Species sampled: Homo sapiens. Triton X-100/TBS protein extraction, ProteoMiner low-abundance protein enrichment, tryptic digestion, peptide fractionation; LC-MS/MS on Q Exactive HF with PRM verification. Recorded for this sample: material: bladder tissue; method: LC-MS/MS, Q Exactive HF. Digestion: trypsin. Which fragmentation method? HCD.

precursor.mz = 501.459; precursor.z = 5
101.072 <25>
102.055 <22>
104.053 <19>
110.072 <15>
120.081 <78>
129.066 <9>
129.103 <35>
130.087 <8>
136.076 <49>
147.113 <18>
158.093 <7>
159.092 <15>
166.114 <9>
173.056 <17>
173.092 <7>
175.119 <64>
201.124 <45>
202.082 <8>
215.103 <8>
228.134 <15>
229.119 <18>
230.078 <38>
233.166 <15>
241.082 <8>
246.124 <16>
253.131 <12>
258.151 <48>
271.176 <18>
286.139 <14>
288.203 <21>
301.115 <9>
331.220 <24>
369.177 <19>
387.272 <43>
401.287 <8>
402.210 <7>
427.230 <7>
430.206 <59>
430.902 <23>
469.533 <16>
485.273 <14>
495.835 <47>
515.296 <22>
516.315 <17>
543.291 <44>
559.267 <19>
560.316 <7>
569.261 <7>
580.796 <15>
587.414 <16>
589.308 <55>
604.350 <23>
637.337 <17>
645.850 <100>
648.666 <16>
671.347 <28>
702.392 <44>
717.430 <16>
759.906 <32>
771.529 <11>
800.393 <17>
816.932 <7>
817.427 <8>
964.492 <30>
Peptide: GRDTLQEANDILNNLKDFDRR (99%)
Mods: none | Formula: C104H171N35O37 | Taxon: Homo sapiens | Measured neutral mass: 2502.259 Da
Peak identities:
101.072: imm(Q)
102.055: imm(E)
120.081: imm(F)
158.093: y1-NH3
166.114: y2(2+)
175.119: y1
201.124: int DI-CO
202.082: int ND-CO
228.134: int LN
229.119: int DI
230.078: int ND
301.115: int AND
331.220: y2
402.210: a4
430.206: b4
430.902: y10(3+)
515.296: a5
543.291: b5
580.796: y9-NH3(2+)
589.308: y9(2+)
637.337: y10-NH3(2+)
645.850: y10(2+)
671.347: b6
702.392: y11(2+)
759.906: y12(2+)
800.393: b7
816.932: y13(2+)
817.427: y13(2+) isotope